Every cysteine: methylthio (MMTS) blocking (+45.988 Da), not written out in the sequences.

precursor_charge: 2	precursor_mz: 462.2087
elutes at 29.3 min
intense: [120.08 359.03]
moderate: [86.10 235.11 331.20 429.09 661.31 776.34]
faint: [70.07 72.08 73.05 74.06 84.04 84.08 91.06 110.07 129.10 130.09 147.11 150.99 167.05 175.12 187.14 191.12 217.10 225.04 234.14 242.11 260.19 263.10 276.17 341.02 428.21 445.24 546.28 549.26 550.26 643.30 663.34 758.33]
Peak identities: {"y(1)": 147.11, "y(2)": 234.14, "y(3)": 331.20, "y(4)": 445.24, "y(5)": 546.28, "y(6)": 661.31, "y(7)": 776.34, "b(2)": 263.10, "y(1)-H2O": 129.10, "y(1)-NH3": 130.09, "y(4)-NH3": 428.21, "y(6)-H2O": 643.30, "y(7)-H2O": 758.33, "a(2)": 235.11, "imm(P)": 70.07, "imm(T)": 74.06, "imm(K-NH3)": 84.08, "imm(F)": 120.08}
Best hit: FDDTNPSK
Reliability: 99%
Other contenders: none
Chemical formula: C39H58N10O16 | Calculated mass: 922.4032 Da | Error: -0.4 ppm | Share of listed intensity explained: 62% | Cleavages seen: 7 of 7 | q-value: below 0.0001 | Organism: Saccharomyces cerevisiae

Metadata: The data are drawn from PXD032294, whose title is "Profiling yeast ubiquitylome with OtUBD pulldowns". organism=Saccharomyces cerevisiae. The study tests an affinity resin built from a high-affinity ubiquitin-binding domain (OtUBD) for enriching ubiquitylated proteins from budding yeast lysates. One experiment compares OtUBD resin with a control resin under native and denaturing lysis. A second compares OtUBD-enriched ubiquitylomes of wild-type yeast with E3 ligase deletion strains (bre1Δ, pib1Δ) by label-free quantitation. Sample details: material: whole cell lysate, affinity pulldown eluate; medium: YPD; time: mid-exponential phase. Digestion of the proteins employed trypsin. The experiment used Q Exactive as its mass spectrometer.